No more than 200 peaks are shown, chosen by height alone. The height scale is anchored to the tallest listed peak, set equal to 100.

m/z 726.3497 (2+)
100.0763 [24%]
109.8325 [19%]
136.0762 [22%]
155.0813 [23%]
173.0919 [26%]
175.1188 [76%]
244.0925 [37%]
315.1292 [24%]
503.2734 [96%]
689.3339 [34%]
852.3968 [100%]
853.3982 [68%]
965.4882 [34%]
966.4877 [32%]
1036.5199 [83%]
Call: ATDGAALYADAWAR
Estimated probability: 0.99
Mods: none
Bonds covered: 7 of 13
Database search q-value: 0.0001
Stretches of unproven order: A1-T2, D3-A5, A9-D10, A11-A13
Annotation:
- immonium Y, 136.08
- b2-18, 155.08
- b2, 173.09
- y1, 175.12
- int. DGA, 244.09
- int. DGAA, 315.13
- y4, 503.27
- y6, 689.33
- y7, 852.40
- y7 iso1, 853.40
- y8, 965.49
- y8 iso1, 966.49
- y9, 1036.52

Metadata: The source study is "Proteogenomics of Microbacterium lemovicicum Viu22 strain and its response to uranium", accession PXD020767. Taxonomy: Microbacterium sp. LEw-1055. Experimental condition: strain: Viu22. The proteins were cleaved with trypsin. The instrument in this experiment was Q Exactive HF.